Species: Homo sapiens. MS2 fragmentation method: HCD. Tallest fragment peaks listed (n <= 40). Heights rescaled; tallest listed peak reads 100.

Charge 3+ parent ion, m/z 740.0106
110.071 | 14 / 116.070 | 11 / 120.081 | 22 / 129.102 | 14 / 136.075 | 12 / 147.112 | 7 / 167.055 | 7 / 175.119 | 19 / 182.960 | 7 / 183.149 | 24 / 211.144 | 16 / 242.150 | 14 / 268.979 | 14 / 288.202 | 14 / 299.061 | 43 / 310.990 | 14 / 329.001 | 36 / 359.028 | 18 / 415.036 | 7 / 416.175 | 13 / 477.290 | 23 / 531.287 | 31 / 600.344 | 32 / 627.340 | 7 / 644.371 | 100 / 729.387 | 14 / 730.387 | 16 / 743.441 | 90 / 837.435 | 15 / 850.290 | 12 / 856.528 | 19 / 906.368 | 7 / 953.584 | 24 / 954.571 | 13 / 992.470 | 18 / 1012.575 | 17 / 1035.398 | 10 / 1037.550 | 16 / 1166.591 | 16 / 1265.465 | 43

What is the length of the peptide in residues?
Number of residues: 18.

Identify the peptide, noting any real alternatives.
MFHPMDFEDDPLVLNEIR, very strong, 99%

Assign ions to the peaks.
y5 (644.371), y6 (743.441), b10 (1265.465), y4 (531.287), y8 (953.584), internal-PL-CO (183.149), y8²⁺ (477.290), imm F (120.081), y1 (175.119), y7 (856.528), y12²⁺ (730.387), internal-PL (211.144), y10-NH3 (1166.591), y2 (288.202), imm H (110.071), b3 (416.175), b8 (1035.398), b7 (906.368), y5-NH3 (627.340)

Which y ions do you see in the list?
y1, y2, y4, y5, y6, y7, y8 and y12.

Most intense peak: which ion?
Assignment for m/z 644.371: y5, i.e. the last 5 residues (LNEIR), charge 1+.

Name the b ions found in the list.
b3, b7, b8 and b10.

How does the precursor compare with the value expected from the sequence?
The deviation from the calculated m/z of 740.0151 is -6.1 ppm.